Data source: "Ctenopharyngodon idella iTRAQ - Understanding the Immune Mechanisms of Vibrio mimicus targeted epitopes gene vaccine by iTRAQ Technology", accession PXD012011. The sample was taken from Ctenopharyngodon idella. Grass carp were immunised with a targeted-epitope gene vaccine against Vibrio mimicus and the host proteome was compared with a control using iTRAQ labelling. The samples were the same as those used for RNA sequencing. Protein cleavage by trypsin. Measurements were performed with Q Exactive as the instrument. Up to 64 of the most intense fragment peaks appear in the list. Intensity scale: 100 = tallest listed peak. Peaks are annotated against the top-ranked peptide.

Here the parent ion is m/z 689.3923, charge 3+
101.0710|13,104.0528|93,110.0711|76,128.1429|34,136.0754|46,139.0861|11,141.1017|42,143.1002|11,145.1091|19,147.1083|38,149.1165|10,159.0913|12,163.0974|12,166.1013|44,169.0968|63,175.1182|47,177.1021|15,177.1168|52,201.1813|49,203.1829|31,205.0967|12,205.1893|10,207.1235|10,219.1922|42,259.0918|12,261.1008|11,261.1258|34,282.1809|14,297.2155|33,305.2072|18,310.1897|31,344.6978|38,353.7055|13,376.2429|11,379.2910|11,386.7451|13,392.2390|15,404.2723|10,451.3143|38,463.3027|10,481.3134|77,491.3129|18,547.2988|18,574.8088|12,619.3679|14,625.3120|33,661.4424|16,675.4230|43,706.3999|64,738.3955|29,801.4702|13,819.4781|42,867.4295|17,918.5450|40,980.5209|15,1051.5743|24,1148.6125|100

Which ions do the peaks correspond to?
Q immonium 101.0710, H immonium 110.0711, y1+ 175.1182, internal-PAL 282.1809, b1+ 392.2390, b2+ 491.3129, y10++ 574.8088, b3+ 619.3679, y5+ 625.3120, b4+ 706.3999, y6+ 738.3955, b5-H2O+ 801.4702, b5+ 819.4781, y7+ 867.4295, b6+ 918.5450, y8+ 980.5209, y10+ 1148.6125

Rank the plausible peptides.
{"[iTRAQ8plex]-SVQSIVPALEIANQHR": "99%"}

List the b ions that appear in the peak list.
b1, b2, b3, b4, b5 and b6.

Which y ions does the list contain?
y1, y5, y6, y7, y8 and y10.

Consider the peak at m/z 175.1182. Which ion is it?
m/z 175.1182 corresponds to y1+, i.e. the last residue (R), charge 1+.